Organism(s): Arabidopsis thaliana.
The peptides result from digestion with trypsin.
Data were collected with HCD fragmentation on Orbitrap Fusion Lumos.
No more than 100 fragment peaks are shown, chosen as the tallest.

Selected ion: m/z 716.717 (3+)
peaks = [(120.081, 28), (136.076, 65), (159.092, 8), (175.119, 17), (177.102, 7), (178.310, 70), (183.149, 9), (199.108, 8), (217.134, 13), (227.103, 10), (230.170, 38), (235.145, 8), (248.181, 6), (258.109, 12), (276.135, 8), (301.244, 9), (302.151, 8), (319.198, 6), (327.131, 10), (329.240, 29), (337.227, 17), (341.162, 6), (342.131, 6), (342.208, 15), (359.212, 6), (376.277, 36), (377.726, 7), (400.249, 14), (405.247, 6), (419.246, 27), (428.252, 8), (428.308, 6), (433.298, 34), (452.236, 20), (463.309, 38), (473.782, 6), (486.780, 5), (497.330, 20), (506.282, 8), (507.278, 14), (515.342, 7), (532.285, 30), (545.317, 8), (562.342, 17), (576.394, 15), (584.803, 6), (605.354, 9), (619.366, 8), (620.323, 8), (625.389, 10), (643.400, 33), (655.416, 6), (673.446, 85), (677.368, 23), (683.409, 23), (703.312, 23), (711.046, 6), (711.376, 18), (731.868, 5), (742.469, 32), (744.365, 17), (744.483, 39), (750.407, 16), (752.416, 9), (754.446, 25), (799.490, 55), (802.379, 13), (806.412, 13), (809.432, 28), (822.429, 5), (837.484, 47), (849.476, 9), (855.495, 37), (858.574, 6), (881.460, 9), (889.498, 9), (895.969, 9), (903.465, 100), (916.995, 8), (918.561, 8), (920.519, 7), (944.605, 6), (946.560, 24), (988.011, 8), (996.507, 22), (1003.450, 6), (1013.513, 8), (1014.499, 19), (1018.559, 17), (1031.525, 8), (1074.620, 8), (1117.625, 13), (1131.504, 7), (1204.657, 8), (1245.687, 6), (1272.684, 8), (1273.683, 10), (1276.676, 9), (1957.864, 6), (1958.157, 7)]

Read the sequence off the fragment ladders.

The precursor sits at m/z 716.717 with charge 3+, so the neutral mass is 2147.129 Da.

y-ion series, C-terminus onward, starting at 19.018 (water plus a proton):
y1 376.277: +357.259 = K(+229.16)
y2 433.298: +57.021 = G
y3 562.342: +129.044 = E
y4 677.368: +115.026 = D
y5 806.412: +129.044 = E
y6 903.465: +97.053 = P
y7 1031.525: +128.060 = Q
MH+ exceeds the last y ion by 1116.61, corresponding to unidentified residues

b ions, from the N-terminus, starting at a proton (1.007):
b1 329.240: +328.233 = V with the terminal +229.16
b3 497.330: +168.090 = a mass that would fit A + P
b4 683.409: +186.079 = W
b5 754.446: +71.037 = A
b6 855.495: +101.049 = T
b7 1018.559: +163.064 = Y
b8 1117.625: +99.066 = V
b9 1245.687: +128.062 = Q

Partial sequence: [TMT6plex]-V(168.090 Da)WATYVQPEDEGK[TMT6plex].

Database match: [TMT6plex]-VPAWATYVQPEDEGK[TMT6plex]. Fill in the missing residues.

The gap of 168.090 is PA, calculated 168.090.
The whole peptide comes to 2147.130 Da, against 2147.129 measured.

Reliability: 0.99
Peak labels:
m/z 376.277: y1
m/z 433.298: y2
m/z 562.342: y3
m/z 677.368: y4
m/z 806.412: y5
m/z 903.465: y6
m/z 452.236: y6^2+
m/z 1031.525: y7
m/z 329.240: b1
m/z 497.330: b3
m/z 683.409: b4
m/z 754.446: b5
m/z 855.495: b6
m/z 1018.559: b7
m/z 1117.625: b8
m/z 1245.687: b9
m/z 545.317: y3-NH3
m/z 1013.513: y7-H2O
m/z 1014.499: y7-NH3
m/z 837.484: b6-H2O
m/z 301.244: a1
m/z 655.416: a4
m/z 711.046: prec-NH3^3+
m/z 342.131: int PED
m/z 136.076: imm Y
m/z 159.092: imm W
m/z 230.170: cleaved tag
Probably mixed in: [TMT6plex]-VVSQVGFQESIAPLSK[TMT6plex], 3+, precursor 716.42. Ions: b2 428.308, y2 463.309, b3 515.342, y3 576.394, b4 643.400, y4 673.446, b5 742.469, y5 744.483, b6 799.490, y7 944.605, b7 946.560, b8 1074.620